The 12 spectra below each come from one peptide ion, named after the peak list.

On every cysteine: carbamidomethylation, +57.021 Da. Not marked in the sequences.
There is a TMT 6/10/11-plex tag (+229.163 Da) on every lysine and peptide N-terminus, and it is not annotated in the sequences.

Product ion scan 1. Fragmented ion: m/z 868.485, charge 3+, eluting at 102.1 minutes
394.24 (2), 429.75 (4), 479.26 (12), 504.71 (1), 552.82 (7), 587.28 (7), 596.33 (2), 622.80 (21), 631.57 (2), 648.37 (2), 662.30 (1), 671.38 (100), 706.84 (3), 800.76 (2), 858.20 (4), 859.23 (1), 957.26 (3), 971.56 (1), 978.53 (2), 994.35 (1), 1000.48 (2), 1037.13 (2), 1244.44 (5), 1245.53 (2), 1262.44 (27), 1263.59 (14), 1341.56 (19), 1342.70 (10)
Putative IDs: {"INCVAAVFSAPPFPAAIGSQK": "90%"}
PTMs: only the fixed ones; Calculated mass: 2602.4347 Da; Matched intensity: 88%; Organism: Mus musculus
Peak identities:
394.24 2 ?
429.75 4 b6++
479.26 12 b7++
504.71 1 ?
552.82 7 b8++
587.28 7 ?
596.33 2 ?
622.80 21 y10++ or b10-H2O++
631.57 2 ?
648.37 2 ?
662.30 1 ?
671.38 100 y11++
706.84 3 y12++
800.76 2 ?
858.20 4 b6+
859.23 1 b6+ isotope
957.26 3 b7+
971.56 1 ?
978.53 2 ?
994.35 1 ?
1000.48 2 y8+
1037.13 2 ?
1244.44 5 ?
1245.53 2 ?
1262.44 27 b10+
1263.59 14 b10+ isotope
1341.56 19 y11+
1342.70 10 y11+ isotope

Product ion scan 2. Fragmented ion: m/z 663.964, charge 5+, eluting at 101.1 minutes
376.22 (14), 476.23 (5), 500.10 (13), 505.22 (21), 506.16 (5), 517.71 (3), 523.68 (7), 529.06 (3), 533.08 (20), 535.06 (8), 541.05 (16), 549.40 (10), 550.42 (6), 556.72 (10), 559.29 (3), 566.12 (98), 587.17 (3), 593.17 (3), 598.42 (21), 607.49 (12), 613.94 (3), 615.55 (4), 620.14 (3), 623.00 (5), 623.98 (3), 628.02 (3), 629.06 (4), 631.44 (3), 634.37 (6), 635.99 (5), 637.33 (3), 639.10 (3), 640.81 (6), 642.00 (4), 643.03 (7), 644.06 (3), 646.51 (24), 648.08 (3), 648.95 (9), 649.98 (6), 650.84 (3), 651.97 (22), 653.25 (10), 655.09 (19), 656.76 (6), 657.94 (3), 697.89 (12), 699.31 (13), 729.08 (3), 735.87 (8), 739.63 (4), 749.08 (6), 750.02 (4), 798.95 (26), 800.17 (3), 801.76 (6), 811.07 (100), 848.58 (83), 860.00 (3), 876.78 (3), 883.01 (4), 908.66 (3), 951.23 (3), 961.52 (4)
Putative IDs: {"AALAGGTTM[+15.9949]IIDHVVPEPGSSLLTSFEK": "90%"}
PTMs: oxidation on M9; Calculated mass: 3314.7838 Da; Matched intensity: 35%; Organism: Mus musculus
Peak identities:
376.22 14 y1+
476.23 5 ?
500.10 13 ?
505.22 21 y2+
506.16 5 y2+ isotope
517.71 3 ?
523.68 7 ?
529.06 3 ?
533.08 20 ?
535.06 8 ?
541.05 16 ?
549.40 10 ?
550.42 6 ?
556.72 10 ?
559.29 3 ?
566.12 98 ?
587.17 3 ?
593.17 3 ?
598.42 21 ?
607.49 12 ?
613.94 3 ?
615.55 4 ?
620.14 3 ?
623.00 5 ?
623.98 3 ?
628.02 3 ?
629.06 4 ?
631.44 3 ?
634.37 6 ?
635.99 5 ?
637.33 3 ?
639.10 3 ?
640.81 6 ?
642.00 4 ?
643.03 7 ?
644.06 3 ?
646.51 24 ?
648.08 3 ?
648.95 9 ?
649.98 6 ?
650.84 3 ?
651.97 22 ?
653.25 10 ?
655.09 19 ?
656.76 6 ?
657.94 3 ?
697.89 12 y11++
699.31 13 ?
729.08 3 ?
735.87 8 ?
739.63 4 ?
749.08 6 ?
750.02 4 ?
798.95 26 b14++
800.17 3 ?
801.76 6 ?
811.07 100 y13++
848.58 83 b15++
860.00 3 ?
876.78 3 ?
883.01 4 ?
908.66 3 ?
951.23 3 ?
961.52 4 ?

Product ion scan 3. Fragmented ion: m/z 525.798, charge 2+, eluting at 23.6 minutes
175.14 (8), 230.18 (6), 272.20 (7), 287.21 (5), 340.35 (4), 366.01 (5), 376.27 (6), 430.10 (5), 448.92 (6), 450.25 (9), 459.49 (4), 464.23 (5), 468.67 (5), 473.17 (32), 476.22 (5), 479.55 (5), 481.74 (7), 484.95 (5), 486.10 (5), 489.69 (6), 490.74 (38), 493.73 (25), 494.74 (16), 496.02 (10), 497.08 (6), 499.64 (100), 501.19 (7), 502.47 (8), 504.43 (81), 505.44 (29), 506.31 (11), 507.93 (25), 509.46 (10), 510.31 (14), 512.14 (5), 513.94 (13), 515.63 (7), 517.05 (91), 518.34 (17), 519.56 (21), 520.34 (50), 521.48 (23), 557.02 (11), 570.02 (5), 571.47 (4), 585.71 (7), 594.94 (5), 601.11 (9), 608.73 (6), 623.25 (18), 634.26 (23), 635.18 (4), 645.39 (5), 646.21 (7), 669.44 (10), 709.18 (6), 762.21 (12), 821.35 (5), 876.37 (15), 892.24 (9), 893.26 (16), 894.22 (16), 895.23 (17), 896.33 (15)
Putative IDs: {"GYALQNR": "95%"}
PTMs: only the fixed ones; Calculated mass: 1049.5821 Da; Matched intensity: 18%; Organism: Mus musculus
Peak identities:
175.14 8 y1+
230.18 6 ?
272.20 7 ?
287.21 5 b1+
340.35 4 ?
366.01 5 ?
376.27 6 ?
430.10 5 ?
448.92 6 ?
450.25 9 b2+
459.49 4 ?
464.23 5 ?
468.67 5 ?
473.17 32 ?
476.22 5 ?
479.55 5 ?
481.74 7 ?
484.95 5 ?
486.10 5 ?
489.69 6 ?
490.74 38 ?
493.73 25 ?
494.74 16 ?
496.02 10 ?
497.08 6 ?
499.64 100 ?
501.19 7 ?
502.47 8 ?
504.43 81 ?
505.44 29 ?
506.31 11 ?
507.93 25 ?
509.46 10 ?
510.31 14 ?
512.14 5 ?
513.94 13 ?
515.63 7 ?
517.05 91 precursor-H2O++
518.34 17 ?
519.56 21 ?
520.34 50 ?
521.48 23 ?
557.02 11 ?
570.02 5 ?
571.47 4 ?
585.71 7 ?
594.94 5 ?
601.11 9 y5+
608.73 6 ?
623.25 18 ?
634.26 23 b4+
635.18 4 b4+ isotope
645.39 5 ?
646.21 7 ?
669.44 10 ?
709.18 6 ?
762.21 12 b5+
821.35 5 ?
876.37 15 b6+
892.24 9 ?
893.26 16 ?
894.22 16 ?
895.23 17 ?
896.33 15 ?

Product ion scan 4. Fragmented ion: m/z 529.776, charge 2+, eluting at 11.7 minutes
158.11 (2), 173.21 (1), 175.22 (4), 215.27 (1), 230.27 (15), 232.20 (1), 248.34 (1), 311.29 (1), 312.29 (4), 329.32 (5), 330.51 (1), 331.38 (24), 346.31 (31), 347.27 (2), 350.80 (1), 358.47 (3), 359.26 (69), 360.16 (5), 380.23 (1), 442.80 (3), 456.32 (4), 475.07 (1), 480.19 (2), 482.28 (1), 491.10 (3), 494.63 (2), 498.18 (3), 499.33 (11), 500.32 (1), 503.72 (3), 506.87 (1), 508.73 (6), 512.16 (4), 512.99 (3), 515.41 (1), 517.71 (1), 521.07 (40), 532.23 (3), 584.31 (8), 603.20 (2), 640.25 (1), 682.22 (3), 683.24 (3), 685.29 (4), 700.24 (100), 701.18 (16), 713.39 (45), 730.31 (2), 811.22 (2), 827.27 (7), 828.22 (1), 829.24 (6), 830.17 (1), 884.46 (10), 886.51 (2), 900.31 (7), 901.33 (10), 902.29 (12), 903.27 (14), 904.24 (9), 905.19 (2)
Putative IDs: {"EPAGENGR": "99%"}
PTMs: only the fixed ones; Calculated mass: 1057.5355 Da; Matched intensity: 70%; Organism: Mus musculus
Peak identities:
158.11 2 y1-NH3+
173.21 1 ?
175.22 4 y1+
215.27 1 ?
230.27 15 ?
232.20 1 y2+
248.34 1 ?
311.29 1 ?
312.29 4 ?
329.32 5 ?
330.51 1 ?
331.38 24 a1+
346.31 31 y3+
347.27 2 ?
350.80 1 ?
358.47 3 ?
359.26 69 b1+
360.16 5 b1+ isotope
380.23 1 ?
442.80 3 ?
456.32 4 b2+
475.07 1 ?
480.19 2 ?
482.28 1 ?
491.10 3 ?
494.63 2 ?
498.18 3 ?
499.33 11 a3+
500.32 1 ?
503.72 3 ?
506.87 1 ?
508.73 6 ?
512.16 4 ?
512.99 3 ?
515.41 1 ?
517.71 1 ?
521.07 40 precursor-H2O++
532.23 3 y5+
584.31 8 b4+
603.20 2 ?
640.25 1 ?
682.22 3 ?
683.24 3 ?
685.29 4 ?
700.24 100 y7+
701.18 16 y7+ isotope
713.39 45 b5+
730.31 2 ?
811.22 2 ?
827.27 7 ?
828.22 1 ?
829.24 6 ?
830.17 1 ?
884.46 10 b7+
886.51 2 ?
900.31 7 ?
901.33 10 ?
902.29 12 ?
903.27 14 ?
904.24 9 ?
905.19 2 ?

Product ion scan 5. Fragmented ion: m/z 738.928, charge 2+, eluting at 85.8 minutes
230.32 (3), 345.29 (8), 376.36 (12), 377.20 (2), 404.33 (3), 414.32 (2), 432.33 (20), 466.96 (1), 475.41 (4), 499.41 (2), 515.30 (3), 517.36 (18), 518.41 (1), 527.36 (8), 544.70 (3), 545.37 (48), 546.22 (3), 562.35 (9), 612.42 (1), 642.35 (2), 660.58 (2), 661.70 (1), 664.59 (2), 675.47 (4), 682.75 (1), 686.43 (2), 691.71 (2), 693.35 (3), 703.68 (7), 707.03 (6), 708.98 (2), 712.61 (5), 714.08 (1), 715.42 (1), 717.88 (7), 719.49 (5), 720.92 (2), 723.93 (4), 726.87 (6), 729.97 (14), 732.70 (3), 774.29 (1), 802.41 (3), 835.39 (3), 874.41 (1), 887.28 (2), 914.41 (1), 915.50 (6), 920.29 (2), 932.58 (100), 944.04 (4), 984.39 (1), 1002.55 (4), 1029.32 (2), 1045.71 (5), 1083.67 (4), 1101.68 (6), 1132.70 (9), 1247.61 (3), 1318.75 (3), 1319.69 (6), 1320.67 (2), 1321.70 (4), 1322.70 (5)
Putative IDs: {"DSIPCLSVK": "99%"}
PTMs: only the fixed ones; Calculated mass: 1475.8423 Da; Matched intensity: 71%; Organism: Mus musculus
Peak identities:
230.32 3 ?
345.29 8 b1+
376.36 12 y1+
377.20 2 y1+ isotope
404.33 3 a2+
414.32 2 b2-H2O+
432.33 20 b2+
466.96 1 ?
475.41 4 y2+
499.41 2 ?
515.30 3 ?
517.36 18 a3+
518.41 1 ?
527.36 8 b3-H2O+
544.70 3 ?
545.37 48 b3+
546.22 3 b3+ isotope
562.35 9 y3+
612.42 1 ?
642.35 2 ?
660.58 2 ?
661.70 1 ?
664.59 2 ?
675.47 4 y4+
682.75 1 ?
686.43 2 ?
691.71 2 ?
693.35 3 ?
703.68 7 ?
707.03 6 ?
708.98 2 ?
712.61 5 ?
714.08 1 ?
715.42 1 ?
717.88 7 ?
719.49 5 ?
720.92 2 ?
723.93 4 ?
726.87 6 ?
729.97 14 precursor-H2O++
732.70 3 ?
774.29 1 ?
802.41 3 b5+
835.39 3 ?
874.41 1 ?
887.28 2 ?
914.41 1 ?
915.50 6 b6+
920.29 2 ?
932.58 100 y6+
944.04 4 ?
984.39 1 ?
1002.55 4 b7+
1029.32 2 ?
1045.71 5 y7+
1083.67 4 b8-H2O+
1101.68 6 b8+
1132.70 9 y8+
1247.61 3 ?
1318.75 3 ?
1319.69 6 ?
1320.67 2 ?
1321.70 4 ?
1322.70 5 ?

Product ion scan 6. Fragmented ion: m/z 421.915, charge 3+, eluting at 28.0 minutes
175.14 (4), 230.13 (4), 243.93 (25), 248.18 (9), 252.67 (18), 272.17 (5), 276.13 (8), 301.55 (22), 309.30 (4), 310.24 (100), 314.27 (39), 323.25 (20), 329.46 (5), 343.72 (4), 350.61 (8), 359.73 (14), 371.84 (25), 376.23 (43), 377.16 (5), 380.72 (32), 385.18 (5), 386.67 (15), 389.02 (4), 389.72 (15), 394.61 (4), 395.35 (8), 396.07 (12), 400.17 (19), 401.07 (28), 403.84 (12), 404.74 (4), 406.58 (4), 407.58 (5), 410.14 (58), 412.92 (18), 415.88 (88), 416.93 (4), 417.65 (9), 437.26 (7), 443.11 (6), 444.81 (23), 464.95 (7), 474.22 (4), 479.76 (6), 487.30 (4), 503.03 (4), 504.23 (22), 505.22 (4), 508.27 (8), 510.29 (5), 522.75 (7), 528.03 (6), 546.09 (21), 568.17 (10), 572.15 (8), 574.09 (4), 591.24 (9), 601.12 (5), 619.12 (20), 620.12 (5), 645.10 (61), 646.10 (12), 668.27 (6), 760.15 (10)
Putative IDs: {"QSTVDQK": "98%"}
PTMs: only the fixed ones; Calculated mass: 1262.7236 Da; Matched intensity: 60%
Peak identities:
175.14 4 ?
230.13 4 ?
243.93 25 ?
248.18 9 ?
252.67 18 y2++
272.17 5 ?
276.13 8 ?
301.55 22 ?
309.30 4 ?
310.24 100 y3++
314.27 39 b4-H2O++
323.25 20 b4++
329.46 5 ?
343.72 4 ?
350.61 8 ?
359.73 14 y4++
371.84 25 ?
376.23 43 y1+
377.16 5 y1+ isotope
380.72 32 b5++
385.18 5 ?
386.67 15 ?
389.02 4 ?
389.72 15 ?
394.61 4 ?
395.35 8 ?
396.07 12 ?
400.17 19 ?
401.07 28 ?
403.84 12 ?
404.74 4 ?
406.58 4 ?
407.58 5 ?
410.14 58 y5++
412.92 18 ?
415.88 88 precursor-H2O+++
416.93 4 ?
417.65 9 ?
437.26 7 ?
443.11 6 ?
444.81 23 b6++ or y6-H2O++
464.95 7 ?
474.22 4 ?
479.76 6 ?
487.30 4 ?
503.03 4 ?
504.23 22 y2+
505.22 4 y2+ isotope
508.27 8 ?
510.29 5 ?
522.75 7 ?
528.03 6 ?
546.09 21 b3+
568.17 10 ?
572.15 8 ?
574.09 4 ?
591.24 9 ?
601.12 5 y3-H2O+
619.12 20 y3+
620.12 5 y3+ isotope
645.10 61 b4+
646.10 12 b4+ isotope
668.27 6 ?
760.15 10 b5+

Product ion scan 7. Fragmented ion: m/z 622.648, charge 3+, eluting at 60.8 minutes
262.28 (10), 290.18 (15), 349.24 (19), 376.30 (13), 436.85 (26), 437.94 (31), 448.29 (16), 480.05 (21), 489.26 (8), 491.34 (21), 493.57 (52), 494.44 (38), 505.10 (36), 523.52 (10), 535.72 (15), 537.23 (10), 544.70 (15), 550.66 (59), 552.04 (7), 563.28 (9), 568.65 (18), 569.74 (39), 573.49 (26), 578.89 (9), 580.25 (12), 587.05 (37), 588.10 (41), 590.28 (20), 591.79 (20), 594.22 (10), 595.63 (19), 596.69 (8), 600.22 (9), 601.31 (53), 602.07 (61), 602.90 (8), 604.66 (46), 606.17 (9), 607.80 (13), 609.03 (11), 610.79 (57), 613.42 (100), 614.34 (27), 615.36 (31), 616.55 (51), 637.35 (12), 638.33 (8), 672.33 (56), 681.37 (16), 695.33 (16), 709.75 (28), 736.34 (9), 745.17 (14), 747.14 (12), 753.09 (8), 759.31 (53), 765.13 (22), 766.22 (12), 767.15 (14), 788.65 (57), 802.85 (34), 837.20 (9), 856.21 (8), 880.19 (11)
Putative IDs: {"TLSGEEEAESVGVSSR": "90%"}
PTMs: only the fixed ones; Calculated mass: 1864.9217 Da; Matched intensity: 22%; Organism: Mus musculus
Peak identities:
262.28 10 ?
290.18 15 ?
349.24 19 y3+
376.30 13 ?
436.85 26 ?
437.94 31 ?
448.29 16 y4+
480.05 21 ?
489.26 8 ?
491.34 21 ?
493.57 52 ?
494.44 38 ?
505.10 36 y5+
523.52 10 ?
535.72 15 ?
537.23 10 ?
544.70 15 ?
550.66 59 ?
552.04 7 ?
563.28 9 ?
568.65 18 ?
569.74 39 ?
573.49 26 ?
578.89 9 ?
580.25 12 ?
587.05 37 ?
588.10 41 b9++ or b4+
590.28 20 ?
591.79 20 ?
594.22 10 ?
595.63 19 ?
596.69 8 ?
600.22 9 ?
601.31 53 ?
602.07 61 ?
602.90 8 ?
604.66 46 ?
606.17 9 ?
607.80 13 ?
609.03 11 ?
610.79 57 ?
613.42 100 ?
614.34 27 ?
615.36 31 ?
616.55 51 precursor-H2O+++
637.35 12 ?
638.33 8 ?
672.33 56 b11-H2O++
681.37 16 b11++
695.33 16 ?
709.75 28 b12++
736.34 9 ?
745.17 14 ?
747.14 12 ?
753.09 8 ?
759.31 53 b13++
765.13 22 ?
766.22 12 ?
767.15 14 ?
788.65 57 ?
802.85 34 b14++
837.20 9 ?
856.21 8 ?
880.19 11 ?

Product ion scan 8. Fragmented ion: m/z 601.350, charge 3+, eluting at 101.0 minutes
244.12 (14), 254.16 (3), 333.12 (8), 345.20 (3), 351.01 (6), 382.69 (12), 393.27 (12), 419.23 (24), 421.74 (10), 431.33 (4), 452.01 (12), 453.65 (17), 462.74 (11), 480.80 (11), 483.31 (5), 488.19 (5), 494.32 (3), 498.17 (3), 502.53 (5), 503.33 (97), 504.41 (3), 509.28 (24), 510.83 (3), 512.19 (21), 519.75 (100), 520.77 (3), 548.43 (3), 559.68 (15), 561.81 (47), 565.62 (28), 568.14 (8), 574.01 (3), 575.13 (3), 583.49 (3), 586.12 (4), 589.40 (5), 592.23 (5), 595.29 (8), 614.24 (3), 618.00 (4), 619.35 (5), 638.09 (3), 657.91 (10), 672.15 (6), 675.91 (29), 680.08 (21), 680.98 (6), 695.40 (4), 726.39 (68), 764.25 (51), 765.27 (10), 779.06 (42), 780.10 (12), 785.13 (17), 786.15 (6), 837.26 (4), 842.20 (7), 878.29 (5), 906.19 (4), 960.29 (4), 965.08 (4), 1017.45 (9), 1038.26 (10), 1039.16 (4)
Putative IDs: {"LGPAPVPVGPLSPESR": "90%"}
PTMs: only the fixed ones; Calculated mass: 1801.0301 Da; Matched intensity: 35%; Organism: Mus musculus
Peak identities:
244.12 14 ?
254.16 3 ?
333.12 8 ?
345.20 3 ?
351.01 6 ?
382.69 12 b6++
393.27 12 y7++
419.23 24 ?
421.74 10 y8++
431.33 4 ?
452.01 12 ?
453.65 17 ?
462.74 11 ?
480.80 11 b8++
483.31 5 ?
488.19 5 y4+
494.32 3 ?
498.17 3 ?
502.53 5 ?
503.33 97 ?
504.41 3 ?
509.28 24 b9++
510.83 3 ?
512.19 21 ?
519.75 100 y10++
520.77 3 ?
548.43 3 ?
559.68 15 ?
561.81 47 ?
565.62 28 ?
568.14 8 b4+
574.01 3 ?
575.13 3 ?
583.49 3 ?
586.12 4 ?
589.40 5 ?
592.23 5 ?
595.29 8 ?
614.24 3 b11++
618.00 4 ?
619.35 5 ?
638.09 3 ?
657.91 10 b12++
672.15 6 ?
675.91 29 ?
680.08 21 ?
680.98 6 ?
695.40 4 ?
726.39 68 ?
764.25 51 b6+
765.27 10 b6+ isotope
779.06 42 ?
780.10 12 ?
785.13 17 y7+
786.15 6 y7+ isotope
837.26 4 ?
842.20 7 y8+
878.29 5 ?
906.19 4 ?
960.29 4 b8+
965.08 4 ?
1017.45 9 b9+
1038.26 10 y10+
1039.16 4 y10+ isotope

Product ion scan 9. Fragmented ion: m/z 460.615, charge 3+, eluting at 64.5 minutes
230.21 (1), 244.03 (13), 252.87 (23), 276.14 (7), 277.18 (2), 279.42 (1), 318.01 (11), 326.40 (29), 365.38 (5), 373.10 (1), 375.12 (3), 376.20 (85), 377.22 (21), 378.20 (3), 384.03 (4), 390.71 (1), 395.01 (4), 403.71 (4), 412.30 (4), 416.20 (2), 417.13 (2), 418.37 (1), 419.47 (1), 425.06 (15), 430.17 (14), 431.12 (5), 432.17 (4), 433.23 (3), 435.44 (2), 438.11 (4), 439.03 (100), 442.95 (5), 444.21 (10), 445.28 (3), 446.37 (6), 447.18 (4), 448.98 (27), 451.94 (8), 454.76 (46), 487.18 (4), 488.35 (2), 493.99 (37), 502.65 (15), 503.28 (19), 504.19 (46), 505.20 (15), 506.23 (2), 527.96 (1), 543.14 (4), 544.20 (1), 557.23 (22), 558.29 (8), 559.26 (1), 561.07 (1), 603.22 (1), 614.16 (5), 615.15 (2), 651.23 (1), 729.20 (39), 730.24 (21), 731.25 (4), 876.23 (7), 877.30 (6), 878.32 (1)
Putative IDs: {"TILGDFQK": "98%"}
PTMs: only the fixed ones; Calculated mass: 1378.8226 Da; Matched intensity: 74%; Organism: Mus musculus
Peak identities:
230.21 1 ?
244.03 13 ?
252.87 23 y2++
276.14 7 ?
277.18 2 ?
279.42 1 ?
318.01 11 ?
326.40 29 y3++
365.38 5 ?
373.10 1 ?
375.12 3 ?
376.20 85 y1+
377.22 21 y1+ isotope
378.20 3 ?
384.03 4 ?
390.71 1 ?
395.01 4 ?
403.71 4 ?
412.30 4 y5++
416.20 2 ?
417.13 2 ?
418.37 1 ?
419.47 1 ?
425.06 15 ?
430.17 14 b6-H2O++ or b6-NH3++
431.12 5 ?
432.17 4 ?
433.23 3 ?
435.44 2 ?
438.11 4 ?
439.03 100 b6++
442.95 5 ?
444.21 10 b2+
445.28 3 b2+ isotope
446.37 6 ?
447.18 4 ?
448.98 27 ?
451.94 8 ?
454.76 46 precursor-H2O+++
487.18 4 y2-NH3+
488.35 2 ?
493.99 37 b7-H2O++
502.65 15 ?
503.28 19 b7++
504.19 46 y2+
505.20 15 y2+ isotope
506.23 2 ?
527.96 1 ?
543.14 4 ?
544.20 1 ?
557.23 22 b3+
558.29 8 b3+ isotope
559.26 1 ?
561.07 1 ?
603.22 1 ?
614.16 5 b4+
615.15 2 b4+ isotope
651.23 1 ?
729.20 39 b5+
730.24 21 b5+ isotope
731.25 4 ?
876.23 7 b6+
877.30 6 ?
878.32 1 ?

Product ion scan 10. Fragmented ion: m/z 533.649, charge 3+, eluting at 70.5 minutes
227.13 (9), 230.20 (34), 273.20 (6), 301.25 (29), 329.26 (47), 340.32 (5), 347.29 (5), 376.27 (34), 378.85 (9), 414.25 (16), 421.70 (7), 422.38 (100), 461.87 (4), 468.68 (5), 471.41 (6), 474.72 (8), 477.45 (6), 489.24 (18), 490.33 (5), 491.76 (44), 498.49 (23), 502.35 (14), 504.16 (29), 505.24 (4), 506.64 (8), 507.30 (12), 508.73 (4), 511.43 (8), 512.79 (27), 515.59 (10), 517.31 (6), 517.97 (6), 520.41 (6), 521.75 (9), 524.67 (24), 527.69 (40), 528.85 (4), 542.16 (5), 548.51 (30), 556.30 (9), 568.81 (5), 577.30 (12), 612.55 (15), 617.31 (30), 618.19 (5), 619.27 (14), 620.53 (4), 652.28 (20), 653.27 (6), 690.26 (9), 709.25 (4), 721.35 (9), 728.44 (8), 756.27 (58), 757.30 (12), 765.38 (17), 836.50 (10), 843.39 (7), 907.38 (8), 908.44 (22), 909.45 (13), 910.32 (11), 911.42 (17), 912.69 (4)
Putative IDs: {"EIFHPEIQK": "98%"}
PTMs: only the fixed ones; Calculated mass: 1597.9234 Da; Matched intensity: 43%; Organism: Mus musculus
Peak identities:
227.13 9 ?
230.20 34 ?
273.20 6 ?
301.25 29 ?
329.26 47 ?
340.32 5 ?
347.29 5 ?
376.27 34 y1+
378.85 9 b4++
414.25 16 ?
421.70 7 ?
422.38 100 y5++
461.87 4 ?
468.68 5 ?
471.41 6 ?
474.72 8 ?
477.45 6 ?
489.24 18 ?
490.33 5 ?
491.76 44 b6++
498.49 23 ?
502.35 14 ?
504.16 29 y2+
505.24 4 y2+ isotope
506.64 8 ?
507.30 12 ?
508.73 4 ?
511.43 8 ?
512.79 27 ?
515.59 10 ?
517.31 6 ?
517.97 6 ?
520.41 6 ?
521.75 9 ?
524.67 24 ?
527.69 40 precursor-H2O+++
528.85 4 ?
542.16 5 ?
548.51 30 b7++
556.30 9 ?
568.81 5 ?
577.30 12 ?
612.55 15 b8++ or y8-NH3++
617.31 30 y3+
618.19 5 y3+ isotope
619.27 14 b3+
620.53 4 ?
652.28 20 ?
653.27 6 ?
690.26 9 ?
709.25 4 ?
721.35 9 ?
728.44 8 ?
756.27 58 b4+
757.30 12 b4+ isotope
765.38 17 ?
836.50 10 ?
843.39 7 y5+
907.38 8 ?
908.44 22 ?
909.45 13 ?
910.32 11 ?
911.42 17 ?
912.69 4 ?

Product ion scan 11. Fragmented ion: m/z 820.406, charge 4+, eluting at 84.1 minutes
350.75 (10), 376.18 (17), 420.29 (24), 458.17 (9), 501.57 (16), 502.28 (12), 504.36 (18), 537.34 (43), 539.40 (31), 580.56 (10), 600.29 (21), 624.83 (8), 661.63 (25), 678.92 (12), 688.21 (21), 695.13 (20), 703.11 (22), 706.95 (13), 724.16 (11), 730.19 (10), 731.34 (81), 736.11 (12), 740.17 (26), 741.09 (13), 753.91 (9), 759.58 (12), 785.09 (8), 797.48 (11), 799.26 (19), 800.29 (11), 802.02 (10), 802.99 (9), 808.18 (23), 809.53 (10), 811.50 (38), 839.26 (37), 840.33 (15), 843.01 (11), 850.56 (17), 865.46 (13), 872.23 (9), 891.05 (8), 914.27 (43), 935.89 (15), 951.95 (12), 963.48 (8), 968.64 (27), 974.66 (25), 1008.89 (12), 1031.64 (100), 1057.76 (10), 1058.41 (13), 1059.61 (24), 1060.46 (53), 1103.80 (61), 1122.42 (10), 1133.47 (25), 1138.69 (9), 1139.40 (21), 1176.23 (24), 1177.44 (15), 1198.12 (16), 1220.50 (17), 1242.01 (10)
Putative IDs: {"LDPGQVYASGPNAWDTAVHDASEEYK": "90%"}
PTMs: only the fixed ones; Calculated mass: 3277.5933 Da; Matched intensity: 35%; Organism: Mus musculus
Peak identities:
350.75 10 ?
376.18 17 y1+
420.29 24 ?
458.17 9 b2+
501.57 16 ?
502.28 12 ?
504.36 18 ?
537.34 43 b8++ or b3-H2O+
539.40 31 y2+
580.56 10 ?
600.29 21 ?
624.83 8 ?
661.63 25 ?
678.92 12 ?
688.21 21 ?
695.13 20 ?
703.11 22 ?
706.95 13 ?
724.16 11 ?
730.19 10 ?
731.34 81 ?
736.11 12 y18+++
740.17 26 b5+
741.09 13 b5+ isotope
753.91 9 ?
759.58 12 ?
785.09 8 ?
797.48 11 y12++ or y4+
799.26 19 ?
800.29 11 ?
802.02 10 ?
802.99 9 ?
808.18 23 ?
809.53 10 ?
811.50 38 ?
839.26 37 b6+
840.33 15 b6+ isotope
843.01 11 ?
850.56 17 ?
865.46 13 ?
872.23 9 ?
891.05 8 ?
914.27 43 ?
935.89 15 ?
951.95 12 ?
963.48 8 ?
968.64 27 ?
974.66 25 ?
1008.89 12 ?
1031.64 100 y16++
1057.76 10 ?
1058.41 13 ?
1059.61 24 ?
1060.46 53 y17++
1103.80 61 y18++
1122.42 10 ?
1133.47 25 ?
1138.69 9 ?
1139.40 21 ?
1176.23 24 ?
1177.44 15 ?
1198.12 16 b21++
1220.50 17 y20++
1242.01 10 ?

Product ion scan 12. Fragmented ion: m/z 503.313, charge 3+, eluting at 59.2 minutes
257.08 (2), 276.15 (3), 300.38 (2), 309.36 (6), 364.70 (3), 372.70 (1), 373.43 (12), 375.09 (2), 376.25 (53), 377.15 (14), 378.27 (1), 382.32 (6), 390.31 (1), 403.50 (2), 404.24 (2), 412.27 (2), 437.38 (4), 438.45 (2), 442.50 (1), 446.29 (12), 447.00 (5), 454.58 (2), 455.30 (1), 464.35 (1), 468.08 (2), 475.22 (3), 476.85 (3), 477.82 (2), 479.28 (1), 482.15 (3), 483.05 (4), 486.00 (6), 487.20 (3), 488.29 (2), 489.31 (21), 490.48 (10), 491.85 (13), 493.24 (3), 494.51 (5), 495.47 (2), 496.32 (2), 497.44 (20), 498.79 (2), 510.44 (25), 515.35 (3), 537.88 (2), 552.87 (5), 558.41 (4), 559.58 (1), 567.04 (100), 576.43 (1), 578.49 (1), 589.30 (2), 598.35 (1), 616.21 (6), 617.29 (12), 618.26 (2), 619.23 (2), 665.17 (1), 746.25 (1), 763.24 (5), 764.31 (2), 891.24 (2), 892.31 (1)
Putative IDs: {"TALTFQQIK": "99%"}
PTMs: only the fixed ones; Calculated mass: 1506.9176 Da; Matched intensity: 64%; Organism: Mus musculus
Peak identities:
257.08 2 ?
276.15 3 ?
300.38 2 ?
309.36 6 ?
364.70 3 ?
372.70 1 ?
373.43 12 y4++ or b5-H2O++
375.09 2 ?
376.25 53 y1+
377.15 14 y1+ isotope
378.27 1 ?
382.32 6 b5++
390.31 1 ?
403.50 2 ?
404.24 2 ?
412.27 2 ?
437.38 4 ?
438.45 2 ?
442.50 1 ?
446.29 12 b6++
447.00 5 ?
454.58 2 ?
455.30 1 ?
464.35 1 ?
468.08 2 ?
475.22 3 ?
476.85 3 ?
477.82 2 ?
479.28 1 ?
482.15 3 ?
483.05 4 ?
486.00 6 ?
487.20 3 ?
488.29 2 ?
489.31 21 y2+
490.48 10 ?
491.85 13 ?
493.24 3 ?
494.51 5 ?
495.47 2 ?
496.32 2 ?
497.44 20 ?
498.79 2 ?
510.44 25 b7++
515.35 3 b3+
537.88 2 ?
552.87 5 ?
558.41 4 ?
559.58 1 ?
567.04 100 b8++
576.43 1 ?
578.49 1 ?
589.30 2 ?
598.35 1 ?
616.21 6 b4+
617.29 12 y3+
618.26 2 y3+ isotope
619.23 2 ?
665.17 1 ?
746.25 1 ?
763.24 5 b5+
764.31 2 b5+ isotope
891.24 2 ?
892.31 1 ?

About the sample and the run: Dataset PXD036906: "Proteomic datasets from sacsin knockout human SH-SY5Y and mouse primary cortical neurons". The sample was prepared from Mus musculus. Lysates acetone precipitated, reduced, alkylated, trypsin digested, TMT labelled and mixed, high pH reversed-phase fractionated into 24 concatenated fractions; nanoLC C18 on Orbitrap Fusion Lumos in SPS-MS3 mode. The protease here was trypsin. How were the ions fragmented? By CID. Fragment m/z values are accurate only to about 0.5.